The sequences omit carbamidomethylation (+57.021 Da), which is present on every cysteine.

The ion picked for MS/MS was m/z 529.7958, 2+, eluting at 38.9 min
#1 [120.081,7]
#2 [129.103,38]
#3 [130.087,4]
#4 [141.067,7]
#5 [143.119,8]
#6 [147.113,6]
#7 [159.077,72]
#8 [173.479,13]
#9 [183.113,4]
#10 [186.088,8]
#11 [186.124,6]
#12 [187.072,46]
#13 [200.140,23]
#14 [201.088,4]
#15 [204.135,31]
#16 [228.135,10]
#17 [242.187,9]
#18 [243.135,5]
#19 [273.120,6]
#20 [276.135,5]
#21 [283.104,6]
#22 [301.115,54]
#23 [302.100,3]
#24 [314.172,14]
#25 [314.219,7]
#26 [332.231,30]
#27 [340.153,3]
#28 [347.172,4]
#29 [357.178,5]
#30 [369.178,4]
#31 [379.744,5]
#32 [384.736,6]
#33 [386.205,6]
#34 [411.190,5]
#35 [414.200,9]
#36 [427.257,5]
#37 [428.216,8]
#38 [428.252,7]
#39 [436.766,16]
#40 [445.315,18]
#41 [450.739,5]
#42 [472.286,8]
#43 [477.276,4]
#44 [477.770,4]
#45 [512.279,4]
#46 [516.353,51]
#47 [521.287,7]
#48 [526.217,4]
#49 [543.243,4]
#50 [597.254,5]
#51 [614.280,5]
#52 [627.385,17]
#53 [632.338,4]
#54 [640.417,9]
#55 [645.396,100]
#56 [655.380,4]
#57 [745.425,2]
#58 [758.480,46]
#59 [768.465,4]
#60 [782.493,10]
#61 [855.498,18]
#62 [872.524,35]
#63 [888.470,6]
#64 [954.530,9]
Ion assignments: 147.113 is y1+, 204.135 is y2+, 332.231 is y3+, 445.315 is y4+, 516.353 is y5+, 645.396 is y6+, 758.480 is y7+, 379.744 is y7++, 872.524 is y8+, 436.766 is y8++, 472.286 is y9++, 187.072 is b2+, 301.115 is b3+, 414.200 is b4+, 543.243 is b5+, 614.280 is b6+, 129.103 is y1-H2O+, 130.087 is y1-NH3+, 186.124 is y2-H2O+, 314.219 is y3-H2O+, 627.385 is y6-H2O+, 855.498 is y8-NH3+, 428.252 is y8-NH3++, 283.104 is b3-H2O+, 526.217 is b5-NH3+, 597.254 is b6-NH3+, 159.077 is a2+, 273.120 is a3+, 386.205 is a4+, 521.287 is prec-NH3++, 186.088 is int AN, 200.140 is int NL-CO, 201.088 is int EA, 228.135 is int NL, 242.187 is int LK, 243.135 is int LE, 314.172 is int LEA, 357.178 is int NLE, 427.257 is int LEAL, 428.216 is int ANLE
Peptide call: DANLEALKGK
Confidence: secure
Lower-ranked matches: none
Modified residues: none
Molecular formula: C45H79N13O16
Calculated monoisotopic mass: 1057.5768 Da
Explained intensity: 85%
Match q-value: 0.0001
Source protein: Ketol-acid reductoisomerase (NADP(+)) (ilvC, Q72CA6)
Protein positions: 8-17
Protein's organism: Nitratidesulfovibrio vulgaris

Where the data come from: Organism: Nitratidesulfovibrio vulgaris str. Hildenborough. Sample details: strain: Hildenborough DSM 644; material: whole cell pellet; treatment: no sulfamethoxazole; dose: 0 µM; medium: hydrogen, acetate, sulfate; time: day 31, late stationary phase; extract: tryptic digest of crude extract. Peptides were generated by digestion with trypsin. The mass spectrometer used was Orbitrap Fusion, with HCD as the fragmentation method.